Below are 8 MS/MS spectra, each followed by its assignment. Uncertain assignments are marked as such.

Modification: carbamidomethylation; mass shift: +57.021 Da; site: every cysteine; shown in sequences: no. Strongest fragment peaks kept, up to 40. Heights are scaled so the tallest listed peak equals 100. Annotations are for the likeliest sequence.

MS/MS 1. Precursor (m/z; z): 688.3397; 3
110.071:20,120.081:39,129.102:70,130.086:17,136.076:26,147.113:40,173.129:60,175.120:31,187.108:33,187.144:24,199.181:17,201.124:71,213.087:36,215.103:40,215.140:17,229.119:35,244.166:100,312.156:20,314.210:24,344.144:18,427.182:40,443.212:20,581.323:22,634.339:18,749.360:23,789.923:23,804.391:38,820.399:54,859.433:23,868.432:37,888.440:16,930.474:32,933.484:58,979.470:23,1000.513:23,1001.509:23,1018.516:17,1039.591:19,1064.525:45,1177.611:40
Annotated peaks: 147.113 y_1, 868.432 y_7, 215.103 b_2, 443.212 b_4, 129.102 y_1-H2O, 130.086 y_1-NH3, 581.323 y_4-H2O, 979.470 y_8-NH3, 187.108 a_2, 110.071 immonium H
Suggested sequence: VDIDVPDVDVQGPDW(+15.99)HLK - 35%
Measured neutral mass: 2061.997 Da

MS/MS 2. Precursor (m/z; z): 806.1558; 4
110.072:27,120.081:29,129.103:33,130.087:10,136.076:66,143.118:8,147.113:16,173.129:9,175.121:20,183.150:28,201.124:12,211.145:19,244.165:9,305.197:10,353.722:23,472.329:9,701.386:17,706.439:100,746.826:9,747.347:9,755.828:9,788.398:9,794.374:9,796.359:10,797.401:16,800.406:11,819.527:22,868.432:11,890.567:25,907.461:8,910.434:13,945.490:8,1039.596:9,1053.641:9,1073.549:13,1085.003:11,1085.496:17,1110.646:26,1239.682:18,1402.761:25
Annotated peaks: 175.121 y_1, 472.329 y_4, 305.197 y_5²⁺, 706.439 y_6, 353.722 y_6²⁺, 819.527 y_7, 890.567 y_8, 1053.641 y_9, 1110.646 y_10, 1239.682 y_11, 1402.761 y_12, 868.432 y_24³⁺, 755.828 b_15²⁺, 910.434 b_18²⁺, 1085.003 b_21²⁺, 746.826 b_15-H2O²⁺, 796.359 b_16-H2O²⁺, 173.129 int VT-CO, 183.150 int PI-CO, 201.124 int VT, 211.145 int PI, 110.072 immonium H, 136.076 immonium Y, 1085.496 b_21²⁺+i
Suggested sequence: TTGIVM(+15.99)DSGDGVTHTVPIYEGYALPHAILR with a sodium ion in place of a proton (+21.982 Da); the site is not settled - 35%
Measured neutral mass: 3220.594 Da

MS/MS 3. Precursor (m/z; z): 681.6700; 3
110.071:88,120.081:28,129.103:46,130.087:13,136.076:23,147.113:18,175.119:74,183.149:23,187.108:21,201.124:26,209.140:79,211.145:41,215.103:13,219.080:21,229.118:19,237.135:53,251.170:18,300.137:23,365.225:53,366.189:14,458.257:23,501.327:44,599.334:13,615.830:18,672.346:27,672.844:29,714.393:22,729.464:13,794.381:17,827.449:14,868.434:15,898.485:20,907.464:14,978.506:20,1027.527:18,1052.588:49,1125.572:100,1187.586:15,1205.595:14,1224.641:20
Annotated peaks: 147.113 y_1, 599.334 y_4, 868.434 y_7, 215.103 b_2, 129.103 y_1-H2O, 130.087 y_1-NH3, 794.381 y_6-NH3, 187.108 a_2, 110.071 immonium H
Suggested sequence: VDINAPDVDVHGPDW(+15.99)HLK - 35% / GFM(+15.99)SNKHVFAIFNTEQR with an M+1 precursor - 5%
The fragments do not clearly separate these candidates.
Measured neutral mass: 2041.988 Da

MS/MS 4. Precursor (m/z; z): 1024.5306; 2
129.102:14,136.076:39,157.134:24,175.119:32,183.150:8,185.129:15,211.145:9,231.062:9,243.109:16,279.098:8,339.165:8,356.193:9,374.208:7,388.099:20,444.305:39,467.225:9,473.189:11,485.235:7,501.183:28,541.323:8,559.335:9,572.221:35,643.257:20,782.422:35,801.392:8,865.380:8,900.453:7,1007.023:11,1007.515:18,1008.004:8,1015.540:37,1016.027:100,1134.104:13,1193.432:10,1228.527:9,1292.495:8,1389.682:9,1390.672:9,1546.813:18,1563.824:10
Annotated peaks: 175.119 y_1, 444.305 y_3, 559.335 y_4, 1563.824 y_12, 782.422 y_12²⁺, 243.109 b_2, 356.193 b_3, 485.235 b_4, 541.323 y_4-H2O, 1546.813 y_12-NH3, 339.165 b_3-NH3, 467.225 b_4-H2O, 1015.540 p-H2O²⁺, 1016.027 p-NH3²⁺, 183.150 int PL-CO, 211.145 int PL, 136.076 immonium Y
Suggested sequence: QNLEPLFEQYINN(+0.98)LRR - 80%
Measured neutral mass: 2047.047 Da

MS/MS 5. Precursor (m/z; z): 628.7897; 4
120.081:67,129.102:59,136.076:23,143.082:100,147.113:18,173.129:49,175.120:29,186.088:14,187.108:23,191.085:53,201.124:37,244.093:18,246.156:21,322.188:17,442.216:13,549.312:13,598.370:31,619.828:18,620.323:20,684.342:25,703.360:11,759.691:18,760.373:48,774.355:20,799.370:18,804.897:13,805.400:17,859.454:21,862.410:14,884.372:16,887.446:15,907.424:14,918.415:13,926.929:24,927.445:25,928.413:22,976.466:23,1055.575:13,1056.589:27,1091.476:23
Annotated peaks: 175.120 y_1, 442.216 y_3, 684.342 y_5, 799.370 y_6, 928.413 y_7, 1091.476 y_8, 804.897 y_12²⁺, 862.410 y_13²⁺, 926.929 y_14²⁺, 976.466 y_15²⁺, 918.415 y_14-NH3²⁺, 191.085 a_2, 120.081 immonium F, 136.076 immonium Y, 805.400 y_12²⁺+i
Suggested sequence: SMQDVVEDFKNKYEDEINH(+15.99)R - 75%
Measured neutral mass: 2511.130 Da

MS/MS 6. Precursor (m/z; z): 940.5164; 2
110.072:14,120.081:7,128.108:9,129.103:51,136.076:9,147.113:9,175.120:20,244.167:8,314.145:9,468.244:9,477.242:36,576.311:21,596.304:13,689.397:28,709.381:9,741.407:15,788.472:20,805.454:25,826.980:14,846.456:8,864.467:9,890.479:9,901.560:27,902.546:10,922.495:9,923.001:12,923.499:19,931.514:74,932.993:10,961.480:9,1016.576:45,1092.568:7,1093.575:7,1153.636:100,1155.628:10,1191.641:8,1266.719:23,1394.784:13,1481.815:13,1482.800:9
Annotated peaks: 175.120 y_1, 477.242 y_5, 576.311 y_6, 689.397 y_7, 788.472 y_8, 901.560 y_9, 1016.576 y_10, 1153.636 y_11, 1266.719 y_12, 1394.784 y_13, 1481.815 y_14, 741.407 y_14²⁺, 805.454 y_15²⁺, 864.467 b_7, 1092.568 b_9, 1191.641 b_10, 468.244 b_4-H2O, 596.304 b_5-H2O, 709.381 b_6-H2O, 846.456 b_7-H2O, 961.480 b_8-H2O, 128.108 a_1, 931.514 p-H2O²⁺, 110.072 immonium H, 1093.575 b_9+i
Suggested sequence: (+42.01)-LDKSQIHDIVLVGGSTR - 85%
Precursor error: +1.0 ppm
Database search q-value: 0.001
Protein: Heat shock cognate 71 kDa protein (HSPA8, P11142)
Measured neutral mass: 1879.018 Da

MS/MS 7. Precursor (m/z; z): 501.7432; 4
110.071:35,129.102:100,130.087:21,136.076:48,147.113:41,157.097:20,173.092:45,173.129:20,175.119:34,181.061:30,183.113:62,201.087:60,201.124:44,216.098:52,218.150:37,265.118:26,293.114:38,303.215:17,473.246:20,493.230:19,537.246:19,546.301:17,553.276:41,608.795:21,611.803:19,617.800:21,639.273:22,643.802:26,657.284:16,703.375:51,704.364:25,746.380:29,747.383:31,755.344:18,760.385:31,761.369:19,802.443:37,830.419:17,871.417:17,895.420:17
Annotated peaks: 147.113 y_1, 218.150 y_2, 704.364 y_7, 553.276 y_11²⁺, 617.800 y_12²⁺, 657.284 b_8, 129.102 y_1-H2O, 130.087 y_1-NH3, 201.124 y_2-NH3, 608.795 y_12-H2O²⁺, 639.273 b_8-H2O, 157.097 a_2
Suggested sequence: SPSGPSGSLEN(+0.98)GTKADGKDAK - 85%
Precursor error: -0.3 ppm
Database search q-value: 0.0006
Protein: Tripartite motif-containing protein 29 (TRIM29, Q14134)
Measured neutral mass: 2002.944 Da

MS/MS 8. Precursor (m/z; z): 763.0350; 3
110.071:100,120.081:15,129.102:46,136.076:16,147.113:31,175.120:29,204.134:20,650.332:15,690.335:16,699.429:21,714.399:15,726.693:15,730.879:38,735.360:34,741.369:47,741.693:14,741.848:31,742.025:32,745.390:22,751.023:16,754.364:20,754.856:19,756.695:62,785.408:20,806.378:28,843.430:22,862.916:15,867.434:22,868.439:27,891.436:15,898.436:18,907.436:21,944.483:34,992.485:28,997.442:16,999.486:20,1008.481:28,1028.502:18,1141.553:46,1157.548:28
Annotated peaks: none made
Suggested sequence: unidentified
Measured neutral mass: 2286.083 Da

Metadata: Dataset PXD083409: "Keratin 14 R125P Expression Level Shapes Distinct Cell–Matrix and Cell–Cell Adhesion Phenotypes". Taxon: Homo sapiens. Experimental condition: material: integrin adhesion complexes from keratinocytes; time: 72 h culture; extract: DTBP-crosslinked integrin adhesion complex isolation, in-gel trypsin digestion. Digestion: trypsin. Acquired on Q Exactive HF.